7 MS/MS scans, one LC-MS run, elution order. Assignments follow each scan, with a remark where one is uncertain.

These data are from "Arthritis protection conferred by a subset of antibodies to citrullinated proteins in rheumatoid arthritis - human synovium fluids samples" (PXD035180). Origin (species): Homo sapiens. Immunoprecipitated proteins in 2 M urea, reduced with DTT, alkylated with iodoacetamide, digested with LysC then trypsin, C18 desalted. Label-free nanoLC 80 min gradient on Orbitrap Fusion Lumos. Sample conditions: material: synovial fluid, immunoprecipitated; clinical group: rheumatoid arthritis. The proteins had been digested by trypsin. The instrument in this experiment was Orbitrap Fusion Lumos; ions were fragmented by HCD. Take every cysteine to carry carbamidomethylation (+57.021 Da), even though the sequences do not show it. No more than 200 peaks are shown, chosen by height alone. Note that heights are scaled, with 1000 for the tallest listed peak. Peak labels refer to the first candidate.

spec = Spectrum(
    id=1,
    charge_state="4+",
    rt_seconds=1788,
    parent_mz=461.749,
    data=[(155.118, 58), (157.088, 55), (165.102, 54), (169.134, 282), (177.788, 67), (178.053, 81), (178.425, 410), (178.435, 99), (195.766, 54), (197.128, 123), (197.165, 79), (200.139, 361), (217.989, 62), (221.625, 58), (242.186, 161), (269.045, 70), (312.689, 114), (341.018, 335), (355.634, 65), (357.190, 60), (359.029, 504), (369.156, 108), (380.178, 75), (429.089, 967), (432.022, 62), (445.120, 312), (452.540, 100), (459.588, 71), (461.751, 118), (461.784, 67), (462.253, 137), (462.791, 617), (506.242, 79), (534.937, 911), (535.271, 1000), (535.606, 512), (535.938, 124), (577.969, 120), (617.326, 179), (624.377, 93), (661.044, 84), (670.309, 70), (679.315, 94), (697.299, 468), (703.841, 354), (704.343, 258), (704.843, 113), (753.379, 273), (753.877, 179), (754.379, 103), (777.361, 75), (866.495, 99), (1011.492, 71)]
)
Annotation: 624.377 = y5 | 312.689 = y5++ | 866.495 = y7 +LE | 703.841 = y12++ | 753.379 = y13++ +V | 534.937 = y14+++ +P | 242.186 = b2 +LK | 461.751 = p++++ | 535.271 = y14+++ iso1 | 535.606 = y14+++ iso2 | 535.938 = y14+++ iso3 | 704.343 = y12++ iso1 | 704.843 = y12++ iso2 | 753.877 = y13++ iso1 | 754.379 = y13++ iso2
Suggested sequence: LKPVDGHCALESKYVK (0.90)
Calculated mass: 1842.9662 Da
Taxon: Homo sapiens

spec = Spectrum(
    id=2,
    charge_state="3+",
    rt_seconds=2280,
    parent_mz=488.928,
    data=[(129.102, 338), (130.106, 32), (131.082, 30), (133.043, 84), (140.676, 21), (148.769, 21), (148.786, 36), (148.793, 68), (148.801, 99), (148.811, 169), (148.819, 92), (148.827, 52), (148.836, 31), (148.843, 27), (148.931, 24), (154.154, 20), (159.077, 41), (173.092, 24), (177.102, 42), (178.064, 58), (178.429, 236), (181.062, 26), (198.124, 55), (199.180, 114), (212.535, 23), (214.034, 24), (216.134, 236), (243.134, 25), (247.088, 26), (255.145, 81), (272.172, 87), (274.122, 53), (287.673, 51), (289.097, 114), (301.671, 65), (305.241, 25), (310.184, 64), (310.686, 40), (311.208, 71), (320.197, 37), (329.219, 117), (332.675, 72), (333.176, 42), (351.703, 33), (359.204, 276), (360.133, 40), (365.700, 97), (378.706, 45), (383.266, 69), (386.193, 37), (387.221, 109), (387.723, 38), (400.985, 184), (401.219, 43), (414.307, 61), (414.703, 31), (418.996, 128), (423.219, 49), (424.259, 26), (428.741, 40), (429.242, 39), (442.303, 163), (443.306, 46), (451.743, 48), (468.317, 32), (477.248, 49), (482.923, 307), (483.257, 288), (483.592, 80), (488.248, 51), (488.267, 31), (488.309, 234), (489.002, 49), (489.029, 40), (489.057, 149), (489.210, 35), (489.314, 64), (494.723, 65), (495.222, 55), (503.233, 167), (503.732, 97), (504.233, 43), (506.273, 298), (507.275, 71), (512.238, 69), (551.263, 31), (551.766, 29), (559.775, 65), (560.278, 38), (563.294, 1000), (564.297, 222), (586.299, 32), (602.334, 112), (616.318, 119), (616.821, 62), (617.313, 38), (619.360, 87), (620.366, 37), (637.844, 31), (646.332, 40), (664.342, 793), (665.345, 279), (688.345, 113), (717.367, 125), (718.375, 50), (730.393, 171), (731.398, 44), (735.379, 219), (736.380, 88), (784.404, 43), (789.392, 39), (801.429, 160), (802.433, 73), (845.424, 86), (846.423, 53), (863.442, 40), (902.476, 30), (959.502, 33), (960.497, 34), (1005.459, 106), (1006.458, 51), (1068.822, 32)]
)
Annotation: 272.172 = y2 +PR | 359.204 = y3 +S | 506.273 = y4 +F | 563.294 = y5 +G | 664.342 = y6 +T | 332.675 = y6++ | 735.379 = y7 +A | 863.442 = y8 +Q | 512.238 = y9++ +C | 216.134 = b2 +SK | 329.219 = b3 +L | 442.303 = b4 +I | 602.334 = b5 +C | 301.671 = b5++ | 730.393 = b6 +Q | 365.700 = b6++ | 801.429 = b7 +A | 401.219 = b7++ | 902.476 = b8 +T | 451.743 = b8++ | 959.502 = b9 +G | 255.145 = y2-NH3 | 646.332 = y6-H2O | 717.367 = y7-H2O | 845.424 = y8-H2O | 423.219 = y8-H2O++ | 1005.459 = y9-H2O | 503.233 = y9-H2O++ | 559.775 = y10-H2O++ | 616.318 = y11-H2O++ | 198.124 = b2-H2O | 311.208 = b3-H2O | 784.404 = b7-NH3 | 414.307 = a4 | 482.923 = p-H2O+++ | 131.082 = internal TG-CO | 159.077 = internal TG | 173.092 = internal AT | 274.122 = internal IC | 289.097 = internal CQ | 360.133 = internal CQA | 133.043 = imm. C(cam) | 333.176 = y6++ iso1 | 443.306 = b4 iso1 | 483.257 = p-H2O+++ iso1 | 483.592 = p-H2O+++ iso2 | 503.732 = y9-H2O++ iso1 | 504.233 = y9-H2O++ iso2 | 507.275 = y4 iso1 | 560.278 = y10-H2O++ iso1 | 564.297 = y5 iso1 | 616.821 = y11-H2O++ iso1 | 665.345 = y6 iso1 | 718.375 = y7-H2O iso1 | 731.398 = b6 iso1 | 736.380 = y7 iso1 | 802.433 = b7 iso1 | 846.423 = y8-H2O iso1 | 960.497 = b9 iso1 | 1006.458 = y9-H2O iso1
Suggested sequence: SKLICQATGFSPR (0.99)
Calculated mass: 1463.7555 Da

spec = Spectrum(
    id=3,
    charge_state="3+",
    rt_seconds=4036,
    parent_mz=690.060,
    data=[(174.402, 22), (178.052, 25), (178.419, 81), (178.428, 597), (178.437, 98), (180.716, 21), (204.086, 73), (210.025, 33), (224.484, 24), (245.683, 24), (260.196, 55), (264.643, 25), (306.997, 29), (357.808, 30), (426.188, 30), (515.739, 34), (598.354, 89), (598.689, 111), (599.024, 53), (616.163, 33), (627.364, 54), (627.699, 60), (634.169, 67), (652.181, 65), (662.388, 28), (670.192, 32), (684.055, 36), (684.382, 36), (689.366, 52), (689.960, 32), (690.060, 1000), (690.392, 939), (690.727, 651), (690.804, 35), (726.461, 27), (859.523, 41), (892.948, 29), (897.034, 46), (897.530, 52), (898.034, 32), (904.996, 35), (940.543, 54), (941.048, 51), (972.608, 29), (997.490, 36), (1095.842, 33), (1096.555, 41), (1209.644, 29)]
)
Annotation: 260.196 = y2 +LK | 859.523 = y7 | 972.608 = y8 +L | 897.034 = y16++ | 598.354 = y16+++ | 940.543 = y17++ +S | 627.364 = y17+++ | 997.490 = b10 | 1096.555 = b11 +V | 1209.644 = b12 +L | 904.996 = b17++ | 684.055 = p-H2O+++ | 690.060 = p+++ | 598.689 = y16+++ iso1 | 599.024 = y16+++ iso2 | 627.699 = y17+++ iso1 | 690.392 = p+++ iso1 | 690.727 = p+++ iso2 | 897.530 = y16++ iso1 | 898.034 = y16++ iso2 | 941.048 = y17++ iso1
Suggested sequence: STSPPKQAEAVLKTLQELK (0.90)
Calculated mass: 2067.1576 Da
Taxon: Homo sapiens

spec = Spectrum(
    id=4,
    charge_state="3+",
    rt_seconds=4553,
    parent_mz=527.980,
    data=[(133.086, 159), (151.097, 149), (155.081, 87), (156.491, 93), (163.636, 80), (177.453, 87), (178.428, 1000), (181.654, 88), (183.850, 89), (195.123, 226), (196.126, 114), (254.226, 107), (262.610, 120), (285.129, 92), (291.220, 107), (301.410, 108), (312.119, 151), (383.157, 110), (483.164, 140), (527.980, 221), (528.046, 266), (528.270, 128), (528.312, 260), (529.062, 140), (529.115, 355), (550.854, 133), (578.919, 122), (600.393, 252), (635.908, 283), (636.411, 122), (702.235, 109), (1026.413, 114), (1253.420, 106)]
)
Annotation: 550.854 = y9++ | 600.393 = y10++ +V | 635.908 = y11++ +A | 312.119 = b3 +[-17.0265]-QAE | 383.157 = b4 +A | 155.081 = a2 | 527.980 = p+++ | 528.312 = p+++ iso1 | 636.411 = y11++ iso1
Suggested sequence: [-17.0265]-QAEAVLKTLQELKK (0.60)

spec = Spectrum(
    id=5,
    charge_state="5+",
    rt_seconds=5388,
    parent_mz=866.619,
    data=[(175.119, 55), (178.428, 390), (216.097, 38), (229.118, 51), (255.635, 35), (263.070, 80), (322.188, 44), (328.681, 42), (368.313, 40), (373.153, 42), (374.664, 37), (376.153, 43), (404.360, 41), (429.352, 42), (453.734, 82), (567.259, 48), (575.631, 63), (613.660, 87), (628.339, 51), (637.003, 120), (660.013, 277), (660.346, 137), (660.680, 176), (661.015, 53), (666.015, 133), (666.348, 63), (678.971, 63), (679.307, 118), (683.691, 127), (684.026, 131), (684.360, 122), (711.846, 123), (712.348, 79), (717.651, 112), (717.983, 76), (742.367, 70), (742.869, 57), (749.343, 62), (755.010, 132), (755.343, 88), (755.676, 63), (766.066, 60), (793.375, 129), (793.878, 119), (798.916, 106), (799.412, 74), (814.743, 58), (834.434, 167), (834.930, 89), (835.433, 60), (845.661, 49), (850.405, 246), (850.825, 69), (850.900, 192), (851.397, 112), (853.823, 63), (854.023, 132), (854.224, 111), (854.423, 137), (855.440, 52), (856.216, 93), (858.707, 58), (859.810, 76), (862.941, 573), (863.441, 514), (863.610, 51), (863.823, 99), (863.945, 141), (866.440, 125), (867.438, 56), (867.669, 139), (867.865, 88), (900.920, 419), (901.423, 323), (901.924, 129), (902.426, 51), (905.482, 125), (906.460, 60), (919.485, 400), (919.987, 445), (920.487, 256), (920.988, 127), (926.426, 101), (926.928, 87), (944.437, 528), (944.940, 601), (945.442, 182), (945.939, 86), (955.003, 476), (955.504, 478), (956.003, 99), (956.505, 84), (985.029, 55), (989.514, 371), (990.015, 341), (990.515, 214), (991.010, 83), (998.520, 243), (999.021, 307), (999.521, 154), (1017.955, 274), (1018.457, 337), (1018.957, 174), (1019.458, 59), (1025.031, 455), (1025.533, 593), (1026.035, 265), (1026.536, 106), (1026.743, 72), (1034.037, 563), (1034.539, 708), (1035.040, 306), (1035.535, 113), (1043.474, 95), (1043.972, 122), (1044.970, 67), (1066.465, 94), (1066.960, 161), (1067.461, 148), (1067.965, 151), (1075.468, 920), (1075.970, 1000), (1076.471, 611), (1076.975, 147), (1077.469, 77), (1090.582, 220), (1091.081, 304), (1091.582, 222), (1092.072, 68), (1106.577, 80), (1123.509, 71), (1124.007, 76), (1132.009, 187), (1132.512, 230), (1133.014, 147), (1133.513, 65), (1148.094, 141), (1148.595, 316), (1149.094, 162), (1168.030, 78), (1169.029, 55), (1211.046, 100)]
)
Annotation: 175.119 = y1 +R | 322.188 = y2 +F | 906.460 = y7 | 453.734 = y7++ | 1106.577 = y9 +SL | 711.846 = y12++ +NSD | 793.375 = y13++ +Y | 850.405 = y14++ +N | 900.920 = y15++ +T | 944.437 = y16++ +S | 1017.955 = y17++ +M[+15.9949] | 678.971 = y17+++ | 1075.468 = y18++ +D | 1132.009 = y19++ +I | 755.010 = y19+++ | 1211.046 = y21++ +SA | 742.367 = b13++ | 798.916 = b14++ +I | 834.434 = b15++ +A | 862.941 = b16++ +G | 575.631 = b16+++ | 919.485 = b17++ +L | 955.003 = b18++ +A | 637.003 = b18+++ | 998.520 = b19++ +S | 666.015 = b19+++ | 1034.037 = b20++ +A | 1090.582 = b21++ +I | 1148.094 = b22++ +D | 814.743 = b23+++ +M[+15.9949] | 1043.474 = y18-CH4SO++ | 1066.465 = y18-H2O++ | 1066.960 = y18-NH3++ | 854.423 = b16-NH3++ | 989.514 = b19-H2O++ | 1025.031 = b20-H2O++ | 853.823 = p-CH4SO^5 | 216.097 = internal NT | 229.118 = internal VE | 263.070 = internal DM[+15.9949] | 376.153 = internal IDM[+15.9949] | 666.348 = b19+++ iso1 | 679.307 = y17+++ iso1 | 712.348 = y12++ iso1 | 742.869 = b13++ iso1 | 755.343 = y19+++ iso1 | 755.676 = y19+++ iso2 | 793.878 = y13++ iso1 | 799.412 = b14++ iso1 | 834.930 = b15++ iso1 | 835.433 = b15++ iso2 | 850.900 = y14++ iso1 | 851.397 = y14++ iso2 | 854.023 = p-CH4SO^5 iso1 | 854.224 = p-CH4SO^5 iso2 | 863.441 = b16++ iso1 | 863.945 = b16++ iso2 | 901.423 = y15++ iso1 | 901.924 = y15++ iso2 | 902.426 = y15++ iso3 | 919.987 = b17++ iso1 | 920.487 = b17++ iso2 | 920.988 = b17++ iso3 | 944.940 = y16++ iso1 | 945.442 = y16++ iso2 | 945.939 = y16++ iso3 | 955.504 = b18++ iso1 | 956.003 = b18++ iso2 | 956.505 = b18++ iso3 | 990.015 = b19-H2O++ iso1 | 990.515 = b19-H2O++ iso2 | 991.010 = b19-H2O++ iso3 | 999.021 = b19++ iso1 | 999.521 = b19++ iso2 | 1018.457 = y17++ iso1 | 1018.957 = y17++ iso2 | 1019.458 = y17++ iso3 | 1025.533 = b20-H2O++ iso1 | 1026.035 = b20-H2O++ iso2 | 1026.536 = b20-H2O++ iso3 | 1034.539 = b20++ iso1 | 1035.040 = b20++ iso2 | 1035.535 = b20++ iso3 | 1043.972 = y18-CH4SO++ iso1 | 1067.461 = y18-NH3++ iso1 | 1067.965 = y18-NH3++ iso2 | 1075.970 = y18++ iso1 | 1076.471 = y18++ iso2 | 1076.975 = y18++ iso3 | 1091.081 = b21++ iso1 | 1091.582 = b21++ iso2 | 1132.512 = y19++ iso1 | 1133.014 = y19++ iso2 | 1133.513 = y19++ iso3 | 1148.595 = b22++ iso1 | 1149.094 = b22++ iso2
Suggested sequence: VQGVEFSHRLNTDIAGLASAIDM[+15.9949]STNYNSDSLHFSNVFR (0.99)
Calculated mass: 4328.0556 Da
Taxon: Homo sapiens

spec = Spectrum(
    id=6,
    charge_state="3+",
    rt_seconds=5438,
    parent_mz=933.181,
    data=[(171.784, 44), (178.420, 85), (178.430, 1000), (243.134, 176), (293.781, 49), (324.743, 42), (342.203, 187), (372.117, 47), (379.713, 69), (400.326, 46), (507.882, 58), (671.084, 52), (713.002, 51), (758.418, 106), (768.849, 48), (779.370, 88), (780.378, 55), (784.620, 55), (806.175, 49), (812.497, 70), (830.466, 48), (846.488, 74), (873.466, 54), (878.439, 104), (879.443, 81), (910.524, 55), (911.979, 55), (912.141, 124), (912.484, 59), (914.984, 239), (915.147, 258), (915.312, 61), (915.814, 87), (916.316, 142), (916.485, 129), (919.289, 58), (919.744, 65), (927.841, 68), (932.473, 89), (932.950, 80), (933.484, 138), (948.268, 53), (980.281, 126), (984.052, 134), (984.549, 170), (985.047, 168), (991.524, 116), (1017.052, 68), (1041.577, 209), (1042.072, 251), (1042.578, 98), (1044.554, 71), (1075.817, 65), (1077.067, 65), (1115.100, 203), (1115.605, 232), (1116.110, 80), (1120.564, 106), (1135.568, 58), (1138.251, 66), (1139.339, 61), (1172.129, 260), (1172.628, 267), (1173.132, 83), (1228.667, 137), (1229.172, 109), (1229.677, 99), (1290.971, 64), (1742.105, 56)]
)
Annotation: 846.488 = y16++ | 910.524 = y17++ +Q | 984.052 = y18++ +F | 1041.577 = y19++ +D | 1115.100 = y20++ +F | 1172.129 = y21++ +N | 1228.667 = y22++ +L | 243.134 = b2 +LE | 342.203 = b3 +V | 1120.564 = b20-NH3++ | 984.549 = y18++ iso1 | 985.047 = y18++ iso2 | 1042.072 = y19++ iso1 | 1042.578 = y19++ iso2 | 1115.605 = y20++ iso1 | 1116.110 = y20++ iso2 | 1172.628 = y21++ iso1 | 1173.132 = y21++ iso2 | 1229.172 = y22++ iso1 | 1229.677 = y22++ iso2
Suggested sequence: LEVLNFDFQANAQLSNPKINPLALK (0.90)
Calculated mass: 2796.5174 Da
Taxon: Homo sapiens

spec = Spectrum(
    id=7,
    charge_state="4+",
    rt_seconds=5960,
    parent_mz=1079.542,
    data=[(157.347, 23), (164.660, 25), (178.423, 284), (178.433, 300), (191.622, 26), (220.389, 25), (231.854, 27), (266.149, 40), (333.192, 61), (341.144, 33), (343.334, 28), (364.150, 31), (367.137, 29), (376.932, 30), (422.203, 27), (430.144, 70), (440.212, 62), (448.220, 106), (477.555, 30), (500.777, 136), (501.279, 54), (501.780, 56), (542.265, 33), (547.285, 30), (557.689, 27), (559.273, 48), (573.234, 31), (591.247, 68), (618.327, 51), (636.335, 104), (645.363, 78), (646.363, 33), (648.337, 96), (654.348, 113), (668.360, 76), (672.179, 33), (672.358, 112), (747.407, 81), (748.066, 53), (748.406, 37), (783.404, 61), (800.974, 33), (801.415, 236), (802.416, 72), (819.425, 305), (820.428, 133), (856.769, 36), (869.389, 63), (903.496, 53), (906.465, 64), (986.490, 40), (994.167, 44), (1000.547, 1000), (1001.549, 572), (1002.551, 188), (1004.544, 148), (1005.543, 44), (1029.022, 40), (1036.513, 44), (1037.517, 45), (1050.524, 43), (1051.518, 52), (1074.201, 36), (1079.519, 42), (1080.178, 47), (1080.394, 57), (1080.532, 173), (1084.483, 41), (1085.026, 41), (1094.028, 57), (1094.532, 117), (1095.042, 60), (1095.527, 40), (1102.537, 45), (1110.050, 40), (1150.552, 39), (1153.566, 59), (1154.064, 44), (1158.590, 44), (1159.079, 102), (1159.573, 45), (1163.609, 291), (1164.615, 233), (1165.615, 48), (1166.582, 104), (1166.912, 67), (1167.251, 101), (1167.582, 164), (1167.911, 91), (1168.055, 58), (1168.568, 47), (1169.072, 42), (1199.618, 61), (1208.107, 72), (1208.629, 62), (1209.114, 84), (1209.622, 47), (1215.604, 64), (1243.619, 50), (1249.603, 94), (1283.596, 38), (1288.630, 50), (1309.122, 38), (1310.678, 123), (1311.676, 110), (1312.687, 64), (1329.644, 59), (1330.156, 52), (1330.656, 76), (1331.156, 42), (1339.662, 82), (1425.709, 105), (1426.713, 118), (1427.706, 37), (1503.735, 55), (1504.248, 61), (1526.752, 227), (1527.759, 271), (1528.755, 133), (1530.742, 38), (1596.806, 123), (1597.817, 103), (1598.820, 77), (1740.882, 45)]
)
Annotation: 333.192 = y2 +WK | 448.220 = y3 +D | 547.285 = y4 +V | 648.337 = y5 +T | 747.407 = y6 +V | 903.496 = y8 +GV | 1000.547 = y9 +P | 500.777 = y9++ | 1163.609 = y10 +Y | 1310.678 = y11 +F | 1425.709 = y12 +D | 1526.752 = y13 +T | 1740.882 = y15 +TI | 559.273 = b6 | 672.358 = b7 +L | 819.425 = b8 +F | 1051.518 = b20++ | 1158.590 = b22++ +TL | 1208.107 = b23++ +V | 1426.713 = y25-H2O++ | 341.144 = b4-H2O | 440.212 = b5-H2O | 654.348 = b7-H2O | 801.415 = b8-H2O | 1199.618 = b23-NH3++ | 1329.644 = b25-H2O++ | 364.150 = internal TDF | 645.363 = internal PSVTLF | 501.279 = y9++ iso1 | 501.780 = y9++ iso2 | 646.363 = internal PSVTLF iso1 | 748.406 = y6 iso1 | 802.416 = b8-H2O iso1 | 820.428 = b8 iso1 | 1001.549 = y9 iso1 | 1002.551 = y9 iso2 | 1164.615 = y10 iso1 | 1165.615 = y10 iso2 | 1311.676 = y11 iso1 | 1312.687 = y11 iso2 | 1330.156 = b25-H2O++ iso1 | 1330.656 = b25-H2O++ iso2 | 1331.156 = b25-H2O++ iso3 | 1527.759 = y13 iso1 | 1528.755 = y13 iso2
Suggested sequence: SSPSVTLFPPSSEELETNKATLVCTITDFYPGVVTVDWK (0.90)
Calculated mass: 4314.1294 Da